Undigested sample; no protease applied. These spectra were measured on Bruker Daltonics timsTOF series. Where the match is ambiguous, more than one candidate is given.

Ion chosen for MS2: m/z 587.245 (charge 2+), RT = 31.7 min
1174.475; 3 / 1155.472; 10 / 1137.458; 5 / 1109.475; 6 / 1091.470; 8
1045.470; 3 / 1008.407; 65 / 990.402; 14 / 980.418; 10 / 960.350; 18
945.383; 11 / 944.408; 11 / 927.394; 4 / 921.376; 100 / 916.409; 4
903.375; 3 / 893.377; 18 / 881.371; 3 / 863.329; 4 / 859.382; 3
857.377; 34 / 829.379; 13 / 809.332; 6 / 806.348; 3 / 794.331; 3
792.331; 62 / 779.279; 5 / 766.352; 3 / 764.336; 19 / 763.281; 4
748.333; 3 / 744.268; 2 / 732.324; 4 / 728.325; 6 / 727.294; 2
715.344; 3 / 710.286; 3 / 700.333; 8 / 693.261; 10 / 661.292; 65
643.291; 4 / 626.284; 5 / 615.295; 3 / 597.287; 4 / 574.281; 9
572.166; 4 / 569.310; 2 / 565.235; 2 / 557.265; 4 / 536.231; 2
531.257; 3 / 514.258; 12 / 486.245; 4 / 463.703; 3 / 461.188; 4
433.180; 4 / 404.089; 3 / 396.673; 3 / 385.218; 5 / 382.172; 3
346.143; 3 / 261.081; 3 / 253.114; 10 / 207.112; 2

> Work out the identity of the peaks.
- 253.114: y2+ +SF
- 945.383: y7+
- 385.218: b3+ +DIR
- 514.258: b4+ +E
- 661.292: b5+ +M(+15.99)
- 792.331: b6+ +M
- 396.673: b6++
- 921.376: b7+ +E
- 461.188: b7++
- 1008.407: b8+ +S
- 881.371: y7-CH4SO+
- 597.287: b5-CH4SO+
- 643.291: b5-H2O+
- 728.325: b6-CH4SO+
- 857.377: b7-CH4SO+
- 903.375: b7-H2O+
- 944.408: b8-CH4SO+
- 990.402: b8-H2O+
- 764.336: a6+
- 893.377: a7+
- 980.418: a8+
- 433.180: internal REM(+15.99)

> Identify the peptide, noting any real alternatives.
DIREM(+15.99)MESF
Assignment confidence: 0.98